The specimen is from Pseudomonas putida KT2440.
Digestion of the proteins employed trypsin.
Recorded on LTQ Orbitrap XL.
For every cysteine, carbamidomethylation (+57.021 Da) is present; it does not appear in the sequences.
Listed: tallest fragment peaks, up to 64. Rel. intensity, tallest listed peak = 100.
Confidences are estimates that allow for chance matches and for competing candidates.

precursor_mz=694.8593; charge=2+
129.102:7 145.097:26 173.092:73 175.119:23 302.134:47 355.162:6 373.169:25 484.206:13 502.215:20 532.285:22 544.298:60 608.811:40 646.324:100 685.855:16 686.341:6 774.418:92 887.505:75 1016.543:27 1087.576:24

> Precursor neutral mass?
Multiplying (m/z − 1.00728) by 2 gives a neutral mass of 1387.704 Da.

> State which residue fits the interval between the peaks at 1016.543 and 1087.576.
A gap of 71.033 fits alanine (A), residue mass 71.037.

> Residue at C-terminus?
The residue is arginine (R).

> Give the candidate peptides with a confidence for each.
  TAEAELKNASAQR, probability 99%

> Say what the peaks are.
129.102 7 ?
145.097 26 a2
173.092 73 b2
175.119 23 y1
302.134 47 b3
355.162 6 b4-H2O
373.169 25 b4
484.206 13 b5-H2O
502.215 20 b5
532.285 22 y5
544.298 60 y10++
608.811 40 y11++
646.324 100 y6
685.855 16 parent-H2O++
686.341 6 parent-NH3++
774.418 92 y7
887.505 75 y8
1016.543 27 y9
1087.576 24 y10

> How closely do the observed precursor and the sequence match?
Referenced to the computed m/z of 694.8601, the error is -1.1 ppm.

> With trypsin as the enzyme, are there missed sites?
1, located after K7.

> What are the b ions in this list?
b2, b3, b4 and b5.